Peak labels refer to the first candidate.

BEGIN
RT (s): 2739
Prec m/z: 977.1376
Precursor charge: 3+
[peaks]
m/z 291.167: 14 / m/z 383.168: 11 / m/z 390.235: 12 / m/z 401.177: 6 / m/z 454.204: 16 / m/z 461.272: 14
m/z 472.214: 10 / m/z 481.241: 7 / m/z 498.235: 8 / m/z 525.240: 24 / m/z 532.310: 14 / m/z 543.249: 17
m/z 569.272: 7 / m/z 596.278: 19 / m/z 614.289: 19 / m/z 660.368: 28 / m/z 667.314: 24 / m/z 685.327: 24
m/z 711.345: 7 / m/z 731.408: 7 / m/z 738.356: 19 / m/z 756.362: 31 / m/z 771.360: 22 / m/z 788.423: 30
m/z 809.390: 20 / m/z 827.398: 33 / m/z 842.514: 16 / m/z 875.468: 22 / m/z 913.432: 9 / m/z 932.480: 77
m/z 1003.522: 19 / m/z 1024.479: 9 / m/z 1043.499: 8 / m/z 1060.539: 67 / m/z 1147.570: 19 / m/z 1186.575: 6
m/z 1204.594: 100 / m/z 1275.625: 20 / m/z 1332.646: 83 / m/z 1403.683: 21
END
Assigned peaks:
  291.167 y3 +GSK
  390.235 y4 +V
  461.272 y5 +A
  532.310 y6 +A
  660.368 y8 +GA
  731.408 y9 +A
  788.423 y10 +G
  875.468 y11 +S
  932.480 y12 +G
  1003.522 y13 +A
  1060.539 y14 +G
  1147.570 y15 +S
  1204.594 y16 +G
  1275.625 y17 +A
  1332.646 y18 +G
  1403.683 y19 +A
  401.177 b6
  472.214 b7 +A
  543.249 b8 +A
  614.289 b9 +A
  685.327 b10 +A
  756.362 b11 +A
  827.398 b12 +A
  1043.499 y14-NH3
  1186.575 y16-H2O
  383.168 b6-H2O
  454.204 b7-H2O
  525.240 b8-H2O
  596.278 b9-H2O
  667.314 b10-H2O
  738.356 b11-H2O
  809.390 b12-H2O
Proposed peptide: SAGGGAAAAAAAPTAASASNAGAGSGAGSGAGAAAVGSK
Confidence: 99%
Modified residues: none; Formula: C116H193N41O48; Theoretical neutral mass: 2928.3922 Da; Error: -0.4 ppm; Bonds covered: 23 of 38; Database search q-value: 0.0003; Order not fixed by the main ion series: S1-A6, P13-N20, G32-A33, G37-K39

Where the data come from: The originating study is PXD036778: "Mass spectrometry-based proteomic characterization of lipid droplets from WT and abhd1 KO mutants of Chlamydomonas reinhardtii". The biological source of the sample is Chlamydomonas reinhardtii. Sample conditions: material: isolated lipid droplets; treatment: nitrogen starvation; genotype: wild type. Proteins were digested with trypsin. These spectra were measured on Q Exactive HF.